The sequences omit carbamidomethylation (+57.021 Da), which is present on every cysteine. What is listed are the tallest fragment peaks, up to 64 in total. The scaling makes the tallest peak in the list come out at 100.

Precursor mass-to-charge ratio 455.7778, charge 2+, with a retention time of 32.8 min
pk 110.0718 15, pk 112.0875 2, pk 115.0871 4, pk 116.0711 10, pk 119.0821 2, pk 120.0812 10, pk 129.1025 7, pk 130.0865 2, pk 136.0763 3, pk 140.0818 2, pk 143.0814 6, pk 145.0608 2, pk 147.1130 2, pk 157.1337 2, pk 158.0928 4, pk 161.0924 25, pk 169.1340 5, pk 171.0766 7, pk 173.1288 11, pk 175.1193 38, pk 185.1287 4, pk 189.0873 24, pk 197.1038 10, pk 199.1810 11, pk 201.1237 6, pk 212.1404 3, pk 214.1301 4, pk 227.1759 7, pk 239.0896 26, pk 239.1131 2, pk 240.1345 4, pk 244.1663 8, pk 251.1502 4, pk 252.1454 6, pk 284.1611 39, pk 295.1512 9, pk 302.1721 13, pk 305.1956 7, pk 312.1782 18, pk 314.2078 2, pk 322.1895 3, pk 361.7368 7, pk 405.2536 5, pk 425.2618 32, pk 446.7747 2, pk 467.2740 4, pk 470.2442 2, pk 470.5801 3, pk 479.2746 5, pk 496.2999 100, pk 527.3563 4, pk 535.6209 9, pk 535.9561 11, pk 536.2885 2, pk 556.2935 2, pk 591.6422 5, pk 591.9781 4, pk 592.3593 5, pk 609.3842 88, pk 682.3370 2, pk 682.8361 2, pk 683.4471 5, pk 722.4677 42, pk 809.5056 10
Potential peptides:
  TSLLAIHR [0.99]
Modified residues: none
Formula: C40H71N13O11
Monoisotopic mass: 909.5396 Da
Intensity explained: 76%
Bond coverage: 7 of 7
Protein's organism: Homo sapiens
Measured neutral mass: 909.541 Da
Order taken from the database: none
Assignments:
imm(H): 110.0718
imm(R-NH3): 112.0875
LA-CO internal: 157.1337
y1-NH3: 158.0928
a2: 161.0924
b2-H2O: 171.0766
SL-CO internal: 173.1288
y1: 175.1193
LA internal: 185.1287
b2: 189.0873
LL-CO internal: 199.1810
SL internal: 201.1237
LL internal: 227.1759
IH internal: 251.1502
b3-H2O: 284.1611
y2-NH3: 295.1512
b3: 302.1721
y5++: 305.1956
y2: 312.1782
SLL internal: 314.2078
AIH internal: 322.1895
y6++: 361.7368
y7++: 405.2536
y3: 425.2618
prec-H2O++: 446.7747
y4-NH3: 479.2746
y4: 496.2999
y5-NH3: 592.3593
y5: 609.3842
y6: 722.4677
y7: 809.5056

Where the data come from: The sample is from Homo sapiens. Peptides were fragmented with HCD.